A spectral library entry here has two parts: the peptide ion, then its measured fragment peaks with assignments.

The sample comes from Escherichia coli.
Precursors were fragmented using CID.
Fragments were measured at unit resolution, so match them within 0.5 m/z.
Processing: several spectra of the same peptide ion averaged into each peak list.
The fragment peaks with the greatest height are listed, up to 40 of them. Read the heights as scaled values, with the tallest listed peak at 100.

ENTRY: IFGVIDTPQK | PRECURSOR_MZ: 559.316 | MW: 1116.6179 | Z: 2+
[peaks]
858.4 [32.8] (y_8 13C)
857.3 [76.9] (y_8)
813.3 [18.0]
800.5 [8.3] (y_7)
781.0 [7.4]
746.1 [9.7] (b_7)
745.5 [11.0]
724.3 [4.6]
716.9 [9.0]
715.8 [4.6]
708.1 [5.0]
702.2 [28.5] (y_6 13C)
701.3 [100.0] (y_6)
659.2 [8.0]
645.0 [11.5]
627.3 [37.0] (b_6-H2O)
595.7 [5.1]
588.2 [31.4] (y_5)
551.0 [5.1]
550.2 [12.6] (p-H2O++)
547.2 [10.0]
542.3 [5.0]
541.4 [10.6]
531.4 [4.9]
530.0 [16.9] (b_5)
524.2 [8.4]
502.9 [10.6] (y_9++)
502.1 [6.7] (a_5)
497.7 [7.6]
492.1 [10.4]
474.2 [6.3] (y_4 13C)
473.2 [18.1] (y_4)
417.0 [29.4] (b_4)
390.2 [7.0]
389.0 [22.7] (a_4)
372.1 [9.0] (y_3)
318.1 [13.4] (b_3)
306.2 [6.1]
260.9 [15.4] (b_2)
233.1 [9.6] (a_2)
$$$$
Reliability: 99%

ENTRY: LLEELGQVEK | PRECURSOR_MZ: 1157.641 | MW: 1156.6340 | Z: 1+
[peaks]
1141.7 [21.5]
1140.5 [100.0] (p-NH3)
1139.5 [72.5] (p-H2O)
1122.6 [19.5]
1121.8 [19.2]
1011.5 [39.0] (b_9)
994.4 [17.6] (b_9-H2O 13C)
993.4 [25.1] (b_9-H2O)
931.3 [42.0] (y_8)
914.5 [21.1]
896.3 [18.2]
883.5 [22.4]
882.3 [69.8] (b_8)
865.4 [26.6] (b_8-H2O 13C)
864.3 [37.1] (b_8-H2O)
854.4 [18.1] (a_8)
837.2 [20.2]
803.5 [20.5]
802.3 [62.1] (y_7)
785.3 [18.4]
784.3 [35.0]
783.1 [40.4] (b_7)
769.3 [22.6]
766.3 [18.2]
765.4 [25.6] (b_7-H2O)
752.3 [18.2]
751.2 [21.4]
674.3 [22.1] (y_6 13C)
673.3 [85.8] (y_6)
672.2 [17.8]
652.3 [26.8]
638.3 [33.6]
627.7 [20.0]
598.3 [21.3] (b_5)
560.2 [75.4] (y_5)
539.1 [25.4]
509.3 [18.8]
485.1 [30.7] (b_4)
467.2 [17.6]
372.1 [22.3]
$$$$
Reliability: 99%